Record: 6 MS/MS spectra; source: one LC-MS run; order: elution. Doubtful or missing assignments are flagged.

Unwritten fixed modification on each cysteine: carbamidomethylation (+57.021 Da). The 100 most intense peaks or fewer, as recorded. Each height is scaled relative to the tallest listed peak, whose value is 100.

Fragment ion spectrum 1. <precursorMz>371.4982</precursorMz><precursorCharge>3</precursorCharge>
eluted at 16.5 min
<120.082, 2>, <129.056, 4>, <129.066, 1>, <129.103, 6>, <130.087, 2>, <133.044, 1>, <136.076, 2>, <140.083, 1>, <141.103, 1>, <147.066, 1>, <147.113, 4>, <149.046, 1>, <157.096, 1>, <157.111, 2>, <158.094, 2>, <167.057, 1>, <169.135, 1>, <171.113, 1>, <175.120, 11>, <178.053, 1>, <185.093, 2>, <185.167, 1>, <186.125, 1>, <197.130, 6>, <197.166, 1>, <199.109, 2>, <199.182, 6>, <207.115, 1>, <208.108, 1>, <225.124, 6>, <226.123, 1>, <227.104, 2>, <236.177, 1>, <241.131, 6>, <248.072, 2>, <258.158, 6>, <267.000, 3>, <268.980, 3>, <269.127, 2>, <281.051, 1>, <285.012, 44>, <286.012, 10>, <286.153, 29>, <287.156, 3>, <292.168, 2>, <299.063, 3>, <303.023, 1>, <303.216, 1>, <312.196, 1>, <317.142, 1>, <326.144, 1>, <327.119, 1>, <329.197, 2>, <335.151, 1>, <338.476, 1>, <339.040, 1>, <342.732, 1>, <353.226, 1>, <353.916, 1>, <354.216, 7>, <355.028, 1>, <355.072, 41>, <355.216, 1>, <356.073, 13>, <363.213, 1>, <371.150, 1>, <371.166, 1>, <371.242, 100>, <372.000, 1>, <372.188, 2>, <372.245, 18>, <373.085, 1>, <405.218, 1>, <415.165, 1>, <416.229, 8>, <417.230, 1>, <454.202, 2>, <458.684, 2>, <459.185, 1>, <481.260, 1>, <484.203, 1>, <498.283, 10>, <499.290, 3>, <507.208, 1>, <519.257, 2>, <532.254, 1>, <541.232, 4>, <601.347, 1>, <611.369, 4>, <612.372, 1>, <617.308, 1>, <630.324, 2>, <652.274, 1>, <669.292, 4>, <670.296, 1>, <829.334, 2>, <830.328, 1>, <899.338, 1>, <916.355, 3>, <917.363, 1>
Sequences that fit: no reliable match

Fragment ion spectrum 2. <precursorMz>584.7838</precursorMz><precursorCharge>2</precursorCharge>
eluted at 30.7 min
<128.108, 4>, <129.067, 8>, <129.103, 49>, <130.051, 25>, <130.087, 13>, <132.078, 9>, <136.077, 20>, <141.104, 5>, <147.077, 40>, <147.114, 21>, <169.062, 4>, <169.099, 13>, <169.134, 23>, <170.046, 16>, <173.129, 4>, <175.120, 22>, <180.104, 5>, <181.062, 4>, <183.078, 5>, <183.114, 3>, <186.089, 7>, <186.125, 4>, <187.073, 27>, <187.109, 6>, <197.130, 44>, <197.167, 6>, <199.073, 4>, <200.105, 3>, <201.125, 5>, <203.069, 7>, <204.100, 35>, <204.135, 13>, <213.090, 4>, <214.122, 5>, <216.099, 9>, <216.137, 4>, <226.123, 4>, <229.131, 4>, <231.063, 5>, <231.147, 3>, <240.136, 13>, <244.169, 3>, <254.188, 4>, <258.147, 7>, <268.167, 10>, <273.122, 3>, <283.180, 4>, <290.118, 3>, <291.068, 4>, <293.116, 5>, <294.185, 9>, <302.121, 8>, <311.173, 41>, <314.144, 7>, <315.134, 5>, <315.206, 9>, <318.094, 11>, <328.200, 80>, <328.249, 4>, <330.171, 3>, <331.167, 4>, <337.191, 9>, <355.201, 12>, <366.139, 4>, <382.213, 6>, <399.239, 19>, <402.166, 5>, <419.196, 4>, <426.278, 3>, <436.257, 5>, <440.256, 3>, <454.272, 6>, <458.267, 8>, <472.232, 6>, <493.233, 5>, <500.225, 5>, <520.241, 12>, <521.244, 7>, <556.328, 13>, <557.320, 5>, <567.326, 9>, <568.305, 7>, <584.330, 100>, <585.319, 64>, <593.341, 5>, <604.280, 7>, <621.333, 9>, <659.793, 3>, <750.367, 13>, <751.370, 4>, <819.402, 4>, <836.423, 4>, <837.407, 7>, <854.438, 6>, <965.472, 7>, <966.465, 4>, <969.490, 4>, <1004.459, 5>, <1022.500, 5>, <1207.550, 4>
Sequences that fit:
#1 KSLEYESQGQ (almost certain)
Calculated mass: 1167.5408 Da
Explained intensity: 26%
Bonds covered: 7 of 9
Peaks accounted for:
129.067	y1-H2O+
130.051	y1-NH3+
136.077	Imm-Y
147.077	y1+
186.089	y2-H2O+
187.073	y2-NH3+
204.100	y2+
216.137	b2+
273.122	int. SQG
311.173	b5++
315.134	y3-NH3+
330.171	int. SLE
402.166	y4-NH3+
419.196	y4+
440.256	b4-H2O+
458.267	b4+
493.233	int. SLEY
593.341	a5+
621.333	b5+
750.367	b6+
751.370	b6+ isotope
819.402	b7-H2O+
837.407	b7+
965.472	b8+
1022.500	b9+

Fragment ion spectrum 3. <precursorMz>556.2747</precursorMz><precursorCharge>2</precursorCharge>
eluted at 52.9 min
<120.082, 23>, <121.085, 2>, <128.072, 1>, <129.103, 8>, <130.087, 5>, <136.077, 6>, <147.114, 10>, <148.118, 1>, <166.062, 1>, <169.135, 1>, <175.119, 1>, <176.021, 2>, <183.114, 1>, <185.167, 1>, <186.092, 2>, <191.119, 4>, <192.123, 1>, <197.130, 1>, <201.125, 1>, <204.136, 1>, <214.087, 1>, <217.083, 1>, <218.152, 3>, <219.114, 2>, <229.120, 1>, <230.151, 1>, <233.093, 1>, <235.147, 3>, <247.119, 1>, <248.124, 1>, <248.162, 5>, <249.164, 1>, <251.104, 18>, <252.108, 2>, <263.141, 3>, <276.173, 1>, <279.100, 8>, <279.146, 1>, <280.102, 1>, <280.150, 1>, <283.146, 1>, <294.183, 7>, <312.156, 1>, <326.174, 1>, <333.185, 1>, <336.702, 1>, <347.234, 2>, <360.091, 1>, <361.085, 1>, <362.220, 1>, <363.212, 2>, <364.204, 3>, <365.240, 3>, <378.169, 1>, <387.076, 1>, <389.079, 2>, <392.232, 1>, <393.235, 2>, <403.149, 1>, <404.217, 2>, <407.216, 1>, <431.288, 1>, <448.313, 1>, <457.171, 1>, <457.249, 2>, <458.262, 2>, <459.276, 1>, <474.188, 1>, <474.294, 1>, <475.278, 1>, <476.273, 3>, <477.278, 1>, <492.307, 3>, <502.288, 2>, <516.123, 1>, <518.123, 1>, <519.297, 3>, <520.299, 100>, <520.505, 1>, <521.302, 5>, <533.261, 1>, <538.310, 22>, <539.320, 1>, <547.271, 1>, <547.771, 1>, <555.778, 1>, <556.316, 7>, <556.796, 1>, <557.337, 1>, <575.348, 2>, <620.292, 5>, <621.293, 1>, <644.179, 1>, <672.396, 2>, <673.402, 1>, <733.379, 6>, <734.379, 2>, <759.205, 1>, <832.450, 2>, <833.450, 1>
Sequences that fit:
#1 DYVISEADAK as its M+1 isotope (almost certain)
Calculated mass: 1109.5241 Da
Explained intensity: 25%
Bonds covered: 7 of 9
Source protein: Uncharacterized protein (A0A8R1WJ16)
Position in protein: 488-497
Peaks accounted for:
129.103	y1-H2O+
130.087	y1-NH3+
136.077	Imm-Y
147.114	y1+
148.118	y1+ isotope
201.125	y2-NH3+
218.152	y2+
251.104	a2+
252.108	a2+ isotope
279.100	b2+
280.102	b2+ isotope
378.169	b3+
403.149	int. SEAD
404.217	y4+
533.261	y5+
620.292	y6+
621.293	y6+ isotope
733.379	y7+
734.379	y7+ isotope
832.450	y8+
833.450	y8+ isotope

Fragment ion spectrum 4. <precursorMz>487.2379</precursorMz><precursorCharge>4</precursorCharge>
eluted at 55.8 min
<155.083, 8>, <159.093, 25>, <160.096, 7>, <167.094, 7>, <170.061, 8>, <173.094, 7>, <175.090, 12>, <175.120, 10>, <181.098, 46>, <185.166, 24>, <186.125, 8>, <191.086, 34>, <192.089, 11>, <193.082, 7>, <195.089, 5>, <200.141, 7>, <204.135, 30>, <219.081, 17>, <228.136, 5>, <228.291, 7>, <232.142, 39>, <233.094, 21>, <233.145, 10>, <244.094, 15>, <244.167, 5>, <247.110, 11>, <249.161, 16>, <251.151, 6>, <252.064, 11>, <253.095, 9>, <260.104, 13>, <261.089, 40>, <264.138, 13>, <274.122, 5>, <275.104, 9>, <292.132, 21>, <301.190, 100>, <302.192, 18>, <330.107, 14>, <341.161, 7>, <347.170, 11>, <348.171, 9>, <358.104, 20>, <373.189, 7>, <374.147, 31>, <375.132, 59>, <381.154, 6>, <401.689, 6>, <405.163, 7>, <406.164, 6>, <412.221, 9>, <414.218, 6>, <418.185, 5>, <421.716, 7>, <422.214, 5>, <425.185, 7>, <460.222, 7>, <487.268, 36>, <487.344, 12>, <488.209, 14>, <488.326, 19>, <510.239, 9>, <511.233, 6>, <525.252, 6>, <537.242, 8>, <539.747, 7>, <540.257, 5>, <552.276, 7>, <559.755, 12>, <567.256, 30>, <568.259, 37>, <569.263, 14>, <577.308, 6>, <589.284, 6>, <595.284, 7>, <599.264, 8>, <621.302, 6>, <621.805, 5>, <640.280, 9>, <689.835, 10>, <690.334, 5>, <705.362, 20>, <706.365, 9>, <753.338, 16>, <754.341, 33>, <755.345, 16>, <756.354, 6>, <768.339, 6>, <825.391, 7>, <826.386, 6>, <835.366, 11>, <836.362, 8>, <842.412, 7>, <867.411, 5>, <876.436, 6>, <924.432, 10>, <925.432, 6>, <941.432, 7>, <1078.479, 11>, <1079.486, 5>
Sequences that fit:
#1 YQYIHDQVGHGAFEPGK (almost certain)
Calculated mass: 1944.9119 Da
Explained intensity: 25%
Bonds covered: 8 of 16
Source protein: Egg-specific protein (693022, Q17219)
Position in protein: 378-394
Peaks accounted for:
186.125	y2-H2O+
204.135	y2+
264.138	a2+
274.122	b2-H2O+
275.104	b2-NH3+
292.132	b2+
301.190	y3+
302.192	y3+ isotope
381.154	int. HDQ
401.689	b6-H2O++
412.221	y4-H2O+
414.218	int. YIH
421.716	y8++
422.214	y8++ isotope
460.222	y13+++
552.276	y15+++
577.308	y5+
621.302	y12++
621.805	y12++ isotope
689.835	y13++
690.334	y13++ isotope
705.362	y7+
706.365	y7+ isotope
825.391	y8-NH3+
842.412	y8+

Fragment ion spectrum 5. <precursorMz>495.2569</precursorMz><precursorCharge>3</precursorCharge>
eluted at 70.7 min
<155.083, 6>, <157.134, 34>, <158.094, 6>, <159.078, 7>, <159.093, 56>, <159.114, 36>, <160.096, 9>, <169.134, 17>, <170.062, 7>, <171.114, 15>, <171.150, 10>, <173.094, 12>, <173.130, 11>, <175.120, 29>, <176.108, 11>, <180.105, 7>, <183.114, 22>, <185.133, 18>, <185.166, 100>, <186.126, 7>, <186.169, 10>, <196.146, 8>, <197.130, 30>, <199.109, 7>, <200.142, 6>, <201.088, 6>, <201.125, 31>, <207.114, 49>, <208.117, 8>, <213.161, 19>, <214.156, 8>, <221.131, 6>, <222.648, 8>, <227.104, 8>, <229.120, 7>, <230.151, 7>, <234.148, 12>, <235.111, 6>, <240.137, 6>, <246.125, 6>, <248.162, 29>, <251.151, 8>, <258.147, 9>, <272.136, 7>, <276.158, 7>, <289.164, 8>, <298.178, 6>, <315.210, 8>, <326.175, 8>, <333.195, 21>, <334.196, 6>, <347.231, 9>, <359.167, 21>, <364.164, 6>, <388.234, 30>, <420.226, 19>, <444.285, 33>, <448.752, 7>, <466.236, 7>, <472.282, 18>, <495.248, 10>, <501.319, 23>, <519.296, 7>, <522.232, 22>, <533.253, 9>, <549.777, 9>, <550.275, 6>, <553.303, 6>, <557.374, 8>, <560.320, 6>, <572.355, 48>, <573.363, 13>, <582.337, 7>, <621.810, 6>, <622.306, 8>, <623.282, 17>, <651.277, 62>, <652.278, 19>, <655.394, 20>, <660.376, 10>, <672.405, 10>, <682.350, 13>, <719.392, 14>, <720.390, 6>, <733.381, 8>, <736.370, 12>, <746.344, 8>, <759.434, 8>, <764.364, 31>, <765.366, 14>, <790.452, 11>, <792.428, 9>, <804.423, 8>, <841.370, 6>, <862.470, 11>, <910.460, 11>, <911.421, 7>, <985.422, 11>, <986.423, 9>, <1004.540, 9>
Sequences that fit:
#1 RSDYELM(ox)ALVNR as its M+1 isotope (almost certain)
Calculated mass: 1481.7297 Da
Explained intensity: 28%
Bonds covered: 9 of 11
Peaks accounted for:
158.094	y1-NH3+
175.120	y1+
272.136	y2-NH3+
289.164	y2+
359.167	b3+
388.234	y3+
501.319	y4+
522.232	b4+
572.355	y5+
573.363	y5+ isotope
623.282	a5+
651.277	b5+
652.278	b5+ isotope
655.394	y6-CH4SO+
719.392	y6+
720.390	y6+ isotope
736.370	a6+
746.344	b6-H2O+
764.364	b6+
765.366	b6+ isotope

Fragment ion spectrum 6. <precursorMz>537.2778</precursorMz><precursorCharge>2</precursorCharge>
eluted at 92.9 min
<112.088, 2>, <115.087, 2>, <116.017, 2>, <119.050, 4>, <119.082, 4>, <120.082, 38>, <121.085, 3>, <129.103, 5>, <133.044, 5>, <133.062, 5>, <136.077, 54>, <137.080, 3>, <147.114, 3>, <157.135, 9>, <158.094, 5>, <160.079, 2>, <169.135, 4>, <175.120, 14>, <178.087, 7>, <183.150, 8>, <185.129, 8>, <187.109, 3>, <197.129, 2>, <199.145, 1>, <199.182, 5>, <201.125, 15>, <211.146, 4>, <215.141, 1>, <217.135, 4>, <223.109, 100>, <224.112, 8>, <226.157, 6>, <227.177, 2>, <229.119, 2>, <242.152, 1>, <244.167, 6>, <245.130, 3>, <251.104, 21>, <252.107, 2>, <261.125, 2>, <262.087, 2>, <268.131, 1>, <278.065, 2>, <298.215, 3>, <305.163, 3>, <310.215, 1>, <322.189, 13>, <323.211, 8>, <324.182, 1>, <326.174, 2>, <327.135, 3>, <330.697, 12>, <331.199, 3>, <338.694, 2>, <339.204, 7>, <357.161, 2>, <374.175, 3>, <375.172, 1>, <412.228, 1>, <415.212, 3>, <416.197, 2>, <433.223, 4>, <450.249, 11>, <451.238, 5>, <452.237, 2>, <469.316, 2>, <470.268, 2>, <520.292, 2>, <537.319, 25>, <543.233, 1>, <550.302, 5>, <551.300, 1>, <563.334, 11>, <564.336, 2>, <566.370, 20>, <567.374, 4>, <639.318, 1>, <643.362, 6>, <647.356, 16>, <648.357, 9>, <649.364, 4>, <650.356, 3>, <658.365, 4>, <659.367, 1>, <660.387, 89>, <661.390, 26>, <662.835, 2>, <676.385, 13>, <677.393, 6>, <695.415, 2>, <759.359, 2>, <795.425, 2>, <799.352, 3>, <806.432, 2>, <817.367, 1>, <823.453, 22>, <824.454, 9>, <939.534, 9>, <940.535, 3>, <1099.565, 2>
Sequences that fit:
#1 SYFP(ox)IQFR (about even)
Peaks accounted for:
112.088	Imm-R-NH3
120.082	Imm-F
121.085	Imm-F isotope
136.077	Imm-Y
137.080	Imm-Y isotope
158.094	y1-NH3+
175.120	y1+
223.109	a2+
224.112	a2+ isotope
242.152	int. IQ
251.104	b2+
252.107	b2+ isotope
261.125	int. FP(ox)
305.163	y2-NH3+
322.189	y2+
338.694	y5++
412.228	y6++
433.223	y3-NH3+
450.249	y3+
563.334	y4+
564.336	y4+ isotope
676.385	y5+
677.393	y5+ isotope
806.432	y6-NH3+
823.453	y6+
824.454	y6+ isotope

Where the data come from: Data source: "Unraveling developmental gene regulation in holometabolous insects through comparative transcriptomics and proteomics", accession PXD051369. The material is from Bombyx mori. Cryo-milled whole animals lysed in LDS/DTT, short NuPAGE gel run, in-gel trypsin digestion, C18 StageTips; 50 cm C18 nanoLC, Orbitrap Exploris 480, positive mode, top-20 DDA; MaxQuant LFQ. Cleaved with trypsin. Acquisition: HCD on Orbitrap Exploris 480.